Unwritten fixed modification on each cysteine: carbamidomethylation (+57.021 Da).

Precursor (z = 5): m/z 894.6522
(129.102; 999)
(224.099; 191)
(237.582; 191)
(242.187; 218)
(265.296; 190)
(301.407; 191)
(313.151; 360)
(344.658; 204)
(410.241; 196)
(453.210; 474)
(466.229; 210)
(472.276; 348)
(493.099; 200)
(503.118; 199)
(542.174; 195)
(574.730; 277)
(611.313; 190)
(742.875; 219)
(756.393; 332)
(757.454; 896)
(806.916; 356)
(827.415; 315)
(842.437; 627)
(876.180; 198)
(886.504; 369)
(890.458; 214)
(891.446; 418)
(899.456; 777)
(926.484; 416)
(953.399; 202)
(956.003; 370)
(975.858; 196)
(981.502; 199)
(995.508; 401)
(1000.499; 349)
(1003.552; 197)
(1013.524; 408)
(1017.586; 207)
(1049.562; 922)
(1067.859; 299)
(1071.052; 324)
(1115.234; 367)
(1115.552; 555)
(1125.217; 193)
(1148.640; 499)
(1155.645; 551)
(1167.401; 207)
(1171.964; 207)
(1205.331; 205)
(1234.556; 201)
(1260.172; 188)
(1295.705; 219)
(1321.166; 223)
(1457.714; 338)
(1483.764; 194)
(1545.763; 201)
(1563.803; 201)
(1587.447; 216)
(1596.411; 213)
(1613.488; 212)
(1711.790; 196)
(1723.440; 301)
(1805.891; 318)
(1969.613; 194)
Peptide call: LKTEPEEVSIEDSAQSDLKEVMVLNATESFVYEPKEQKK isolated at M+1 (good)
Mods: none; Chemical formula: C195H315N47O70S; Calculated monoisotopic mass: 4467.2255 Da; Residues whose order the peaks leave open: L1-K2, T3-E4, P5-E7, I10-S13, A14-V21, M22-V23, E28-S29, P34-K39
Assigned peaks:
129.102,y1-H2O
242.187,b2
472.276,b4
756.393,y12++
757.454,y6
806.916,y13++
827.415,b7
842.437,y14++
886.504,y7
890.458,y15-H2O++
899.456,y15++
926.484,b8
956.003,y16++
995.508,b9-H2O
1013.524,b9
1049.562,y8
1071.052,y18++
1148.640,y9
1295.705,y10
1457.714,b13

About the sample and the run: Species sampled: Homo sapiens. Recorded for this sample: clinical group: histologically normal; time: fetal; material: ovary; extract: basic reversed-phase peptide fractionation; method: basic reversed-phase fractionation, LTQ Orbitrap Elite; fraction: 10. Proteins were digested with trypsin. MS2 fragmentation method: HCD.